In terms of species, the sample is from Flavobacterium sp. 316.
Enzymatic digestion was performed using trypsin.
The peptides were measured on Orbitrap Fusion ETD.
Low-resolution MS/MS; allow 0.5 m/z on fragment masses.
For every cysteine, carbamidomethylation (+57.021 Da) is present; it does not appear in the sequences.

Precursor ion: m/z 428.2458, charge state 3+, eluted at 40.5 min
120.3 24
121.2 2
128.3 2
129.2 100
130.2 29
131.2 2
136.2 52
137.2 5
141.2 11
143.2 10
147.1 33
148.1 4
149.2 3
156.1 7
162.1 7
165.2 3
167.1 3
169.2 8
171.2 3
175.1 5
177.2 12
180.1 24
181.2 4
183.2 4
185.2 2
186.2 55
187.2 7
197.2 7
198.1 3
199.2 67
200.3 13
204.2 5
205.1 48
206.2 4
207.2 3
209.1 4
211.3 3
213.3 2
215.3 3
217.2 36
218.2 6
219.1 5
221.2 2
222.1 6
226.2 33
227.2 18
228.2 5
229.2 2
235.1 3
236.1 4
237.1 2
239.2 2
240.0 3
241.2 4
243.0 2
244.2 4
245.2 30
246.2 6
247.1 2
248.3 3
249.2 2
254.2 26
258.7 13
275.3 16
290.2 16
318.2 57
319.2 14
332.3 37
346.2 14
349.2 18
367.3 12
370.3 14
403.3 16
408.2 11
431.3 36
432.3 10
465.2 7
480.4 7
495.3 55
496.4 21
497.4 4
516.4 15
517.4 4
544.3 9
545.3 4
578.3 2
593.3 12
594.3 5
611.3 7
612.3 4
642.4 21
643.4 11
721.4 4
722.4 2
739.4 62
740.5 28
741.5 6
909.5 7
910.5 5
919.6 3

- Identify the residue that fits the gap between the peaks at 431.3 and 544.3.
  Measured gap 113.0 versus residue mass 113.1: a match to leucine or isoleucine (L/I).

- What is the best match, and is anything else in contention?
  LIM[Oxidation]GLPFYGKK
Conf.: 0.99

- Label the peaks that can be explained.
  y1 147.1 | y2 275.3 | y3 332.3 | y4 495.3 | y5 642.4 | y6 739.4 | y6²⁺ 370.3 | y8 909.5 | b4 431.3 | b5 544.3 | y1-H2O 129.2 | a2 199.2 | a3 346.2 | a4 403.3 | immonium Y 136.2 | b4 M+1 432.3 | y4 M+1 496.4 | b5 M+1 545.3 | y5 M+1 643.4 | y6 M+1 740.5 | y8 M+1 910.5

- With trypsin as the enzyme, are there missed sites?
  1 missed: after K10.

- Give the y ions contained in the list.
  y1, y2, y3, y4, y5, y6 and y8.

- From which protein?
  chitinase (NU08_0560, A0A444W5N3, Flavobacterium anhuiense), residues 304 to 314 (not unique: other genes encoding it, 2).